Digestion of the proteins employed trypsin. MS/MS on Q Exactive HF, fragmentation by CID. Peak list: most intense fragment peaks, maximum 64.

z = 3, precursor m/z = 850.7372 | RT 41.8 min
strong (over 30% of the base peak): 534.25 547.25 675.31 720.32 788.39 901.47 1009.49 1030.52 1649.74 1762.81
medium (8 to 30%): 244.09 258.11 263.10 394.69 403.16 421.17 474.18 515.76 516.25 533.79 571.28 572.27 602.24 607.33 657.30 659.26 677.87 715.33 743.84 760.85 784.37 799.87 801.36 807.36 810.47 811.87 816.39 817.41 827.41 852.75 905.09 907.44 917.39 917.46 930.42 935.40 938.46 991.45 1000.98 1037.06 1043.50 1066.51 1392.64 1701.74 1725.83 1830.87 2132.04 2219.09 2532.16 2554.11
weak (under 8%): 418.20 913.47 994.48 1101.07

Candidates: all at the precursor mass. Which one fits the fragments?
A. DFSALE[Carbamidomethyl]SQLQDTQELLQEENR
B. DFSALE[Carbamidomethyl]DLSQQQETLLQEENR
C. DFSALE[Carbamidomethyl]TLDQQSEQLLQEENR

A: DFSALE[Carbamidomethyl]SQLQDTQELLQEENR. The counts of b and y ions that match are 18 for A, 13 for B and 14 for C.

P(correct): 0.90
What each peak is: internal QD 244.09 | internal QE 258.11 | b2 263.10 | y6++ 394.69 | b4-H2O 403.16 | y3 418.20 | b4 421.17 | internal DTQE 474.18 | y8++ 515.76 | b5-H2O 516.25 | b5 534.25 | y4 547.25 | y9-NH3++ 571.28 | y5-H2O 657.30 | y5 675.31 | b6 720.32 | y6 788.39 | y13-NH3++ 799.87 | b7 807.36 | y7 901.47 | y15-NH3++ 907.44 | b8-H2O 917.39 | b8 935.40 | y8 1030.52 | b12 1392.64 | b14 1649.74 | y14-H2O 1725.83 | b15 1762.81 | y15 1830.87